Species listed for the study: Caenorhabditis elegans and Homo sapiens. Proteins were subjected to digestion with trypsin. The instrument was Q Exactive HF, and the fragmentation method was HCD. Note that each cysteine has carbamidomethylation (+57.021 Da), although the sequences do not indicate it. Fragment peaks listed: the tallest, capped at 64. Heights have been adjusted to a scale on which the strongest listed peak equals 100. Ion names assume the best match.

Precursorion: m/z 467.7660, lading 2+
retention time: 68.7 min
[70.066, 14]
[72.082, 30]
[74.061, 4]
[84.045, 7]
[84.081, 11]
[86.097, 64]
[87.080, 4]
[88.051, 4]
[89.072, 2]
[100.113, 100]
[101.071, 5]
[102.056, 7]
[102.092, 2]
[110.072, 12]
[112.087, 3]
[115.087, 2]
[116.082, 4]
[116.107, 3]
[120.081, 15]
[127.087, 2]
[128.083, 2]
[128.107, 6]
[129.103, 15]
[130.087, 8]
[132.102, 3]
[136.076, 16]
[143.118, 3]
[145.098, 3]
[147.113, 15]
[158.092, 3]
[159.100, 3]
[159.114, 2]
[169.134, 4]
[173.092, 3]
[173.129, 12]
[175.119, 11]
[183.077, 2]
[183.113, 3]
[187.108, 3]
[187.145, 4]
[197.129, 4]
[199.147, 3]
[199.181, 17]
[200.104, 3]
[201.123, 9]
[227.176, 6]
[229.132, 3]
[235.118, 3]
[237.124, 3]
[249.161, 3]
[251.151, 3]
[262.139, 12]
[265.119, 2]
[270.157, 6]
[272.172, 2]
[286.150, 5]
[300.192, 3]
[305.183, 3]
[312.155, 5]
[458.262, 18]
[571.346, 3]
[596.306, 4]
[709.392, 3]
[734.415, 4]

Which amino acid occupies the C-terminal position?
Lysine (K).

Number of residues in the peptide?
It contains 8 residues.

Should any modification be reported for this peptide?
No, nothing to report.

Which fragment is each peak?
147.11 [y1 +K], 262.14 [y2 +D], 458.26 [y4 +PV], 571.35 [y5 +L], 734.42 [y6 +Y], 201.12 [b2 +VT], 129.10 [y1-H2O], 130.09 [y1-NH3], 183.11 [b2-H2O], 173.13 [a2], 312.16 [internal PVD], 70.07 [P immonium], 72.08 [V immonium], 74.06 [T immonium], 84.08 [K-NH3 immonium], 86.10 [L/I immonium], 136.08 [Y immonium]

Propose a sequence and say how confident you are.
VTYLPVDK (99%)